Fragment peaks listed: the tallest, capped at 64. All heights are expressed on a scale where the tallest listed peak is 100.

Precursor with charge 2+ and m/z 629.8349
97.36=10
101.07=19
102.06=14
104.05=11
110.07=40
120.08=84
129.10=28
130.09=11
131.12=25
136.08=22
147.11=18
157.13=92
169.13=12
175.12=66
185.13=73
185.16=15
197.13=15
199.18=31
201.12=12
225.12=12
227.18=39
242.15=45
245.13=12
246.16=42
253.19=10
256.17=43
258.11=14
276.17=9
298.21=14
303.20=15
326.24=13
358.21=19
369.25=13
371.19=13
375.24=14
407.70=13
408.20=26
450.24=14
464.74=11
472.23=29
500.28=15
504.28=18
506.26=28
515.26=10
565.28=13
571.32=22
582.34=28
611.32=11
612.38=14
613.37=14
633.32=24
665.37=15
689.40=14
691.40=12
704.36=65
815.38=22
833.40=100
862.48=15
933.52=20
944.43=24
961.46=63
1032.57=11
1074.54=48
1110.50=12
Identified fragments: 101.07 -> imm. Q, 102.06 -> imm. E, 157.13 -> a2, 175.12 -> y1, 185.13 -> b2, 201.12 -> internal VT, 242.15 -> internal LQ, 258.11 -> internal QE, 276.17 -> y2, 298.21 -> b3, 358.21 -> y3-NH3, 371.19 -> internal LQE, 375.24 -> y3, 408.20 -> y7-H2O++, 472.23 -> y8-H2O++, 504.28 -> y4, 633.32 -> y5, 704.36 -> y6, 815.38 -> y7-H2O, 833.40 -> y7, 944.43 -> y8-NH3, 961.46 -> y8, 1074.54 -> y9
Interpretation: AILQEAEEVTR
Reliability: confident
Formula: C53H91N15O20 | Calculated monoisotopic mass: 1257.6565 Da | Backbone bonds with an ion: 9 of 10 | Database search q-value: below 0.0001 | Species: Paracoccus denitrificans | Order taken from the database: A1-I2
Likely co-fragmented peptide: LLVAYKPLDAR (2+, m/z 629.88): 227.18 -> b2, 246.16 -> y2, 326.24 -> b3, 571.32 -> y5, 862.48 -> y7, 933.52 -> y8

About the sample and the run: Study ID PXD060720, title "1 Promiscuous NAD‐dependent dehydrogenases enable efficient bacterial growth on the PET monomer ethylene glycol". The sample was obtained from Paracoccus denitrificans SD1. The peptides result from digestion with trypsin. Fragmentation was carried out by HCD, with Orbitrap Exploris 480 as the instrument.